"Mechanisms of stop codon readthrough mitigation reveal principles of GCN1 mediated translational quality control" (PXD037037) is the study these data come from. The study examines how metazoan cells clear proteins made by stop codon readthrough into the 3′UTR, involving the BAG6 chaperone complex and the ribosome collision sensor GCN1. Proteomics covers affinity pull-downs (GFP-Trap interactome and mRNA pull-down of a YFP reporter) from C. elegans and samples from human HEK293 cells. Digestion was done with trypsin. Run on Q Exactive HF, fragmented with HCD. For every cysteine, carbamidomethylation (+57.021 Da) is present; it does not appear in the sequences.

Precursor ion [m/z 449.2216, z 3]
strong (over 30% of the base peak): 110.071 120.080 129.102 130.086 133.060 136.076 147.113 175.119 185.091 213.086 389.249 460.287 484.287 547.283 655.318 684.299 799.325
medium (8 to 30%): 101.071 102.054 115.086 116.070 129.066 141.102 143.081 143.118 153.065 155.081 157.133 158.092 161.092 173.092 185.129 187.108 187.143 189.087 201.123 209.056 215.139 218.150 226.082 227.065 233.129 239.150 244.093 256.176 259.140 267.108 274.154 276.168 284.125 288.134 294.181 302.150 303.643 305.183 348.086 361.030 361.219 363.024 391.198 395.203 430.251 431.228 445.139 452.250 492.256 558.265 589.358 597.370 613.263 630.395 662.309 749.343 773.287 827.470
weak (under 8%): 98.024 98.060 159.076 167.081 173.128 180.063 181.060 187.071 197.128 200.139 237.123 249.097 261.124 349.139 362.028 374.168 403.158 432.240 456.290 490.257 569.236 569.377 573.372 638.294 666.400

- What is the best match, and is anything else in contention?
  STEHNM[Oxidation]GLALTR, almost certain

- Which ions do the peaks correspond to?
  - 175.12: y1 +R
- 276.17: y2 +T
- 389.25: y3 +L
- 460.29: y4 +A
- 573.37: y5 +L
- 630.40: y6 +G
- 189.09: b2 +ST
- 569.24: b5 +EHN
- 773.29: b7 +M[Oxidation]G
- 158.09: y1-NH3
- 259.14: y2-NH3
- 827.47: y8-CH4SO
- 161.09: a2
- 102.05: E immonium
- 110.07: H immonium